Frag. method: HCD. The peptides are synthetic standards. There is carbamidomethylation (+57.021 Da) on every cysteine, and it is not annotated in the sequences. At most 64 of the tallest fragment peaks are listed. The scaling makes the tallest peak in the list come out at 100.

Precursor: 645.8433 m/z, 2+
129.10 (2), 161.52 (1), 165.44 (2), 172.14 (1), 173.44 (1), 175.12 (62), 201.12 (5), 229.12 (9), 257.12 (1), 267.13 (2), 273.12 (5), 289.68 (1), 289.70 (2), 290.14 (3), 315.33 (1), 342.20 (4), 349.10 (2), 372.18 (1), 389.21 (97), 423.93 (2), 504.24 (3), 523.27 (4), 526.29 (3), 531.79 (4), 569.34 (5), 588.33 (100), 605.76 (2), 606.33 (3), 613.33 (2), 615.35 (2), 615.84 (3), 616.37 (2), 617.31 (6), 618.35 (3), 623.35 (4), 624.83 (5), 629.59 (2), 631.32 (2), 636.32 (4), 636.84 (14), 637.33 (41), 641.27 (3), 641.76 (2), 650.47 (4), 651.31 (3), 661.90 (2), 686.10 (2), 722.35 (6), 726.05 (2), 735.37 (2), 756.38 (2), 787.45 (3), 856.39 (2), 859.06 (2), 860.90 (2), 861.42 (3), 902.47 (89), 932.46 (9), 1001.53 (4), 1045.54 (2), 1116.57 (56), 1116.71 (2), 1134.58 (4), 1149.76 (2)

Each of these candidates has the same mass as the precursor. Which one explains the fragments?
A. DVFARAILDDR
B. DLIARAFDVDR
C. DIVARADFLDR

B

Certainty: confident
Fragment matches: 175.12 [y1]; 201.12 [a2]; 229.12 [b2]; 273.12 [y2-NH3]; 290.14 [y2]; 342.20 [b3]; 389.21 [y3]; 504.24 [y4]; 523.27 [y9-NH3 2+]; 531.79 [y9 2+]; 569.34 [b5]; 588.33 [y10 2+]; 623.35 [b6-NH3]; 636.84 [prec-H2O 2+]; 637.33 [prec-NH3 2+]; 651.31 [y5]; 722.35 [y6]; 787.45 [b7]; 861.42 [y7-NH3]; 902.47 [b8]; 932.46 [y8-NH3]; 1001.53 [b9]; 1045.54 [y9-NH3]; 1116.57 [b10]